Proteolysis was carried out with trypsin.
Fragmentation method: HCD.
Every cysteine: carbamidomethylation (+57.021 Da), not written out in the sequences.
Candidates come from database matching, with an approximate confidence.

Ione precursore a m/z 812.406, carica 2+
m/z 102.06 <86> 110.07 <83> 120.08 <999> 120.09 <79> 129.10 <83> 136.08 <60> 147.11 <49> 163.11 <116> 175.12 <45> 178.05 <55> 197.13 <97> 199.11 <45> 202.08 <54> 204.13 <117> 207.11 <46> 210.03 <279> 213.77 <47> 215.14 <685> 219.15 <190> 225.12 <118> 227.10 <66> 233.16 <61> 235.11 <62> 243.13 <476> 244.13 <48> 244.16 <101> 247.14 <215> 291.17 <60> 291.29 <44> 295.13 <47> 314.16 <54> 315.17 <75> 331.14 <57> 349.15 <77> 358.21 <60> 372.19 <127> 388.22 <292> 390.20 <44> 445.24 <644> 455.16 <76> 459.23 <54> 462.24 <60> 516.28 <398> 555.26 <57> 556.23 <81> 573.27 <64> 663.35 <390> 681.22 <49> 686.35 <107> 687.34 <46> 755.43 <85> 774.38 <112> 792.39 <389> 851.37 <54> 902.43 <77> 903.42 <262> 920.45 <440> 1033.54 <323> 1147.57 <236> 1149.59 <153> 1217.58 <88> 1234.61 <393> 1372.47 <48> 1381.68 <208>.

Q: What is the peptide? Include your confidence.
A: ELFSNLQEFAGPSGK
Match probability: 99%

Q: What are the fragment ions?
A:
a(1)+ 102.06
F immonium 120.08
y(1)-H2O+ 129.10
y(1)+ 147.11
int(SN) 202.08
y(2)+ 204.13
int(FS-CO) 207.11
a(2)+ 215.14
b(2)-H2O+ 225.12
int(FS) 235.11
b(2)+ 243.13
y(3)+ 291.17
int(SNL) 315.17
int(FSN-H2O) 331.14
int(FSN) 349.15
b(3)-H2O+ 372.19
y(4)+ 388.22
b(3)+ 390.20
y(5)+ 445.24
b(4)-H2O+ 459.23
int(LFSN) 462.24
y(6)+ 516.28
b(5)-H2O+ 573.27
y(7)+ 663.35
b(6)-H2O+ 686.35
b(6)-NH3+ 687.34
y(8)-H2O+ 774.38
y(8)+ 792.39
y(9)-H2O+ 902.43
y(9)-NH3+ 903.42
y(9)+ 920.45
y(10)+ 1033.54
y(11)+ 1147.57
y(12)-NH3+ 1217.58
y(12)+ 1234.61
y(13)+ 1381.68

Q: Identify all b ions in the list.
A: b2 and b3.

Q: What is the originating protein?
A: Thiol S-methyltransferase TMT1A (TMT1A, Q9H8H3), residues 57 to 71.

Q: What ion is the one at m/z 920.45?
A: What appears at m/z 920.45 is y(9)+, namely the last 9 residues (QEFAGPSGK), charge 1+.